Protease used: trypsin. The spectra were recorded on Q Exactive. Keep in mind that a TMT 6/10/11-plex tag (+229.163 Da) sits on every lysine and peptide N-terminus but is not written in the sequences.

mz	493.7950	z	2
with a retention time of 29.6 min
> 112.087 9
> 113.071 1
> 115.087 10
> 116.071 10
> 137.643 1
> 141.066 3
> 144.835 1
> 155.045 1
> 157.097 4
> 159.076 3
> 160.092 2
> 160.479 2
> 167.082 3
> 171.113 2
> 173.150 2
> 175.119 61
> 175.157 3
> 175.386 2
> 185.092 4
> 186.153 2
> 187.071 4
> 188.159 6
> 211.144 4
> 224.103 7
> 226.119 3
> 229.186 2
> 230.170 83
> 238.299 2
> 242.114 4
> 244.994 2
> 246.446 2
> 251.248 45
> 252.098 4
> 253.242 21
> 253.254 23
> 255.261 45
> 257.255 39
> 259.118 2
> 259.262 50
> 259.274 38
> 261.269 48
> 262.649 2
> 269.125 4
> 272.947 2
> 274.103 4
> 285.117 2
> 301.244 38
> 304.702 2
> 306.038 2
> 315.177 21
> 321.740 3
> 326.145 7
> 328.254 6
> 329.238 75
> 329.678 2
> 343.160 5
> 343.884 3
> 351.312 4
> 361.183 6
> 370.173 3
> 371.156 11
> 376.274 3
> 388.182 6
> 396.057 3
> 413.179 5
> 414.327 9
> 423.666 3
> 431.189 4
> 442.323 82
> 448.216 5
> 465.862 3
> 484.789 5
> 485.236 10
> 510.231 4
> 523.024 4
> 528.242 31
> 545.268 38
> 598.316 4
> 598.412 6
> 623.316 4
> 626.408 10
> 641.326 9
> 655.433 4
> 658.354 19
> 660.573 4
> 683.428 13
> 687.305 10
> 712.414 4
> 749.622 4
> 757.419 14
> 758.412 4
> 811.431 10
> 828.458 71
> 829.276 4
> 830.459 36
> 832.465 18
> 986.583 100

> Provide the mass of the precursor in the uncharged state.
From (m/z − 1.00728) × 2 we get 985.575 Da.

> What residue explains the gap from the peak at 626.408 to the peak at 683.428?
Observed difference: 57.020. Matching residue: glycine (G). Residue mass: 57.021.

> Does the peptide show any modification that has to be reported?
Modifications to report: none.

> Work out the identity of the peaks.
175.12 -> y(1) +R, 361.18 -> y(3) +GE, 448.22 -> y(4) +S, 545.27 -> y(5) +P, 658.35 -> y(6) +L, 329.68 -> y(6)²⁺, 329.24 -> b(1) +V, 442.32 -> b(2) +L, 626.41 -> b(4) +PS, 683.43 -> b(5) +G, 431.19 -> y(4)-NH3, 528.24 -> y(5)-NH3, 641.33 -> y(6)-NH3, 301.24 -> a(1), 414.33 -> a(2), 598.41 -> a(4), 655.43 -> a(5), 484.79 -> p-H2O²⁺, 986.58 -> p, 224.10 -> int PSG-H2O, 242.11 -> int PSG, 274.10 -> int SGE, 371.16 -> int PSGE, 112.09 -> imm R-NH3, 230.17 -> tag ion

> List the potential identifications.
VLPSGER
Assignment confidence: 0.99
Alternatives: none

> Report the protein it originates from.
Seed biotin-containing protein SBP65 (SBP65, Q41060, Pisum sativum), residues 425 to 431; it is shared, with other genes numbering 1.

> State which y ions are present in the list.
y1, y3, y4, y5 and y6.